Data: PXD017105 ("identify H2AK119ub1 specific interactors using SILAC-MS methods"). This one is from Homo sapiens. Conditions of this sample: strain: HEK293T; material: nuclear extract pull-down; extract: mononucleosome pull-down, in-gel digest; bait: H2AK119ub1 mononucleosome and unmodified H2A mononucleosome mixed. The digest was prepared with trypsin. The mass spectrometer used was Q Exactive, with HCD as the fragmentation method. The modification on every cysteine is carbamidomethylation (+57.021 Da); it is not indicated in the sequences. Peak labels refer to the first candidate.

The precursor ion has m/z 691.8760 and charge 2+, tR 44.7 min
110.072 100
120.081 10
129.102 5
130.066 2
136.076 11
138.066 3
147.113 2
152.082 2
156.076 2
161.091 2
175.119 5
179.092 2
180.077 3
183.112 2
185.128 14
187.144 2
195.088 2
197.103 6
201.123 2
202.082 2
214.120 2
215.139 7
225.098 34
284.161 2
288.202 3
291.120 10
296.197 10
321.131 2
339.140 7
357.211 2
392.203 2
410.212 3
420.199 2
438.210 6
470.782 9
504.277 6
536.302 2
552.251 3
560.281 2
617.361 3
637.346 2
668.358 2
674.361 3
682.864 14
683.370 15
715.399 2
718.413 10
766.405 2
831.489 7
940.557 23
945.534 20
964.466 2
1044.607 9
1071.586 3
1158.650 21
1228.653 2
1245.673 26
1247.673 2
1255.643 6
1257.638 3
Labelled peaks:
| m/z | ion |
|---|---|
| 110.072 | imm(H) |
| 120.081 | imm(F) |
| 185.128 | y1 |
| 187.144 | int(LT-CO) |
| 197.103 | a2 |
| 202.082 | int(SN) |
| 214.120 | int(NV) |
| 215.139 | int(LT) |
| 225.098 | b2 |
| 321.131 | b3-H2O |
| 339.140 | b3 |
| 357.211 | y3 |
| 410.212 | a4 |
| 420.199 | b4-H2O |
| 438.210 | b4 |
| 504.277 | y4 |
| 552.251 | b5 |
| 617.361 | y5 |
| 682.864 | parent-H2O^2+ |
| 683.370 | parent-NH3^2+ |
| 718.413 | y6 |
| 831.489 | y7 |
| 945.534 | y8 |
| 1044.607 | y9 |
| 1158.650 | y10 |
| 1228.653 | y11-NH3 |
| 1245.673 | y11 |
Suggested sequence: HSNVNLTIFTAR[Label:13C(6)15N(4)]
Match confidence: secure
PTMs: a heavy SILAC label on R12
Monoisotopic mass: 1381.7342 Da
Explained intensity: 71%
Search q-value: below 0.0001
Precursor neutral mass: 1381.737 Da